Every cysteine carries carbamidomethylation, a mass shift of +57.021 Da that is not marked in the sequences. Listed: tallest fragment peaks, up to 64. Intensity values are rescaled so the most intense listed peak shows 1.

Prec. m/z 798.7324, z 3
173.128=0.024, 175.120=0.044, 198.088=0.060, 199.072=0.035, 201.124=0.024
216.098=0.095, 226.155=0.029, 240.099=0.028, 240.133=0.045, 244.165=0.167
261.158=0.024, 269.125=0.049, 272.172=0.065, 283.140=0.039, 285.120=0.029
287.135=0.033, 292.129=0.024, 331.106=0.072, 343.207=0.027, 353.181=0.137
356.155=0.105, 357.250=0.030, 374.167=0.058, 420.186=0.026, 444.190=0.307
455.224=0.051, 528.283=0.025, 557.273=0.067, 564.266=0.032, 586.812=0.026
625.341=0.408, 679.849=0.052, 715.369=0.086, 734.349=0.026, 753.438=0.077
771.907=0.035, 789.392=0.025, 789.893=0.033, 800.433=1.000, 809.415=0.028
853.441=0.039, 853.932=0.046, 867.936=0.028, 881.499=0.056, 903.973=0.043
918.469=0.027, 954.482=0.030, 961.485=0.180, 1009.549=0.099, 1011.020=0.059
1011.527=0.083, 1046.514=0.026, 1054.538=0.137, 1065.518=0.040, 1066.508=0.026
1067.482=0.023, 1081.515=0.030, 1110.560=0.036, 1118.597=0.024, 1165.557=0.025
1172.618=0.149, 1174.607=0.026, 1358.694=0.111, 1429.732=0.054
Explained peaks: -
Rank 1: no peptide assigned

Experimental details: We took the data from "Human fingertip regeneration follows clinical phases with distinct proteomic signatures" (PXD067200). Material from Homo sapiens was analysed. The sample: material: wound fluid; clinical group: fingertip amputation wound; treatment: silicone finger cap. Peptides were generated by digestion with trypsin. Instrument of acquisition: Q Exactive HF.